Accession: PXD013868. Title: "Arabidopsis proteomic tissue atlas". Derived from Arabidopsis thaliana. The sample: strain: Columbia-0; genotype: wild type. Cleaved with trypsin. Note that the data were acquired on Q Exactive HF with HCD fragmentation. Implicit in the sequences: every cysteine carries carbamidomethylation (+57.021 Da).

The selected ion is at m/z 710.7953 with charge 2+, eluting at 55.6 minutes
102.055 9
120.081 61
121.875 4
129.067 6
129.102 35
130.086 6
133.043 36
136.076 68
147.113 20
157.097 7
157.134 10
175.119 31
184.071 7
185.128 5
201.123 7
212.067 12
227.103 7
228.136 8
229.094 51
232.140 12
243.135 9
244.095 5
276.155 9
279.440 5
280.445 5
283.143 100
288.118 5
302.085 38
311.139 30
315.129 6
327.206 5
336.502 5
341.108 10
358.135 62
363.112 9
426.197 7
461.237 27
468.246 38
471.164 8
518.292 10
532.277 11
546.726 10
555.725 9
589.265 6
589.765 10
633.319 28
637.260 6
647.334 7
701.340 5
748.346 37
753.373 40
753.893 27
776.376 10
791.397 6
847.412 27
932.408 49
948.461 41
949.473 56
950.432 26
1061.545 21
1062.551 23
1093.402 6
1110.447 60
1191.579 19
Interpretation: FYCW(+15.99)DTAGQEK (prob. 0.90)
Molecular formula: C63H85N15O21S; Precursor mass error: -0.3 ppm; Share of listed intensity explained: 50%; Bond coverage: 9 of 10; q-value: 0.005; Residues whose order the peaks leave open: G8-Q9
Fragment matches:
102.055 imm. E
120.081 imm. F
129.067 internal AG
129.102 y1-H2O
130.086 y1-NH3
133.043 imm. C(cam)
136.076 imm. Y
147.113 y1
276.155 y2
283.143 a2
288.118 internal DTA
311.139 b2
315.129 internal GQE
363.112 internal CW(+15.99)
461.237 y4
471.164 b3
532.277 y5
546.726 y9-H2O++
555.725 y9++
633.319 y6
637.260 y10++
748.346 y7
932.408 y8-H2O
950.432 y8
1110.447 y9